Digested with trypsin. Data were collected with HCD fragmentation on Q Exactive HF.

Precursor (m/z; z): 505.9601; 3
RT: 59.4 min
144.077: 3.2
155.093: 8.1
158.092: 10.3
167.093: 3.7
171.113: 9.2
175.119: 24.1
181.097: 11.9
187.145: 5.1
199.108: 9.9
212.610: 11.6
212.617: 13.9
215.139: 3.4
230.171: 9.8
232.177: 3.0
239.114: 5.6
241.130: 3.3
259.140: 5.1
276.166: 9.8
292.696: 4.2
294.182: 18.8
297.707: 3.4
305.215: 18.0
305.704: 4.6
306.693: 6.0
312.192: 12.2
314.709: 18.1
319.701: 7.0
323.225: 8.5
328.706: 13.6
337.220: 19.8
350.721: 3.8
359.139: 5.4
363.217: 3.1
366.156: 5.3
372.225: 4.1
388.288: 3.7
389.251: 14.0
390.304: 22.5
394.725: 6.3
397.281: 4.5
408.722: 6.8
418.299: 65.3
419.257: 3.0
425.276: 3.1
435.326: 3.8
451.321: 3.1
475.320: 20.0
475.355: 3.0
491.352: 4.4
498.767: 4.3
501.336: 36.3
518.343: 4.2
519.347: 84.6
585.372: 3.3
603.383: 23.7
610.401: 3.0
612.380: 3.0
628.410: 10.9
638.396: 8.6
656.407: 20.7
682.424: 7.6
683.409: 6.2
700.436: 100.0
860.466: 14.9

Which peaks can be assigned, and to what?
175.119 [y1 +R] | 276.166 [y2 +T] | 389.251 [y3 +L] | 603.383 [y5 +TL] | 700.436 [y6 +P] | 350.721 [y6 2+] | 860.466 [y7 +C(cam)] | 418.299 [b1 +(tmtpro)-I] | 519.347 [b2 +T] | 656.407 [b3 +H] | 328.706 [b3 2+] | 408.722 [b4 2+ +C(cam)] | 158.092 [y1-NH3] | 259.140 [y2-NH3] | 372.225 [y3-NH3] | 585.372 [y5-H2O] | 682.424 [y6-H2O] | 683.409 [y6-NH3] | 501.336 [b2-H2O] | 638.396 [b3-H2O] | 319.701 [b3-H2O 2+] | 498.767 [b6-H2O 2+] | 390.304 [a1] | 491.352 [a2] | 628.410 [a3] | 171.113 [internal PT-CO] | 181.097 [internal PT-H2O] | 187.145 [internal TL-CO] | 199.108 [internal PT] | 215.139 [internal TL] | 239.114 [internal TH] | 294.182 [internal PTL-H2O] | 312.192 [internal PTL] | 359.139 [internal C(cam)PT] | 425.276 [internal PTLL] | 305.215 [intact tag]

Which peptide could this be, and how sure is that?
(tmtpro)-ITHC(cam)PTLLTR - 99%

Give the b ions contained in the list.
b1, b2, b3 and b4.

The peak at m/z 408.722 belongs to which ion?
The peak at m/z 408.722 is b4 2+: the first 4 residues (ITHC), charge 2+.

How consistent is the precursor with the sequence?
Compared with the calculated m/z (505.9594), the error amounts to +1.4 ppm.

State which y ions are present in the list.
y1, y2, y3, y5, y6 and y7.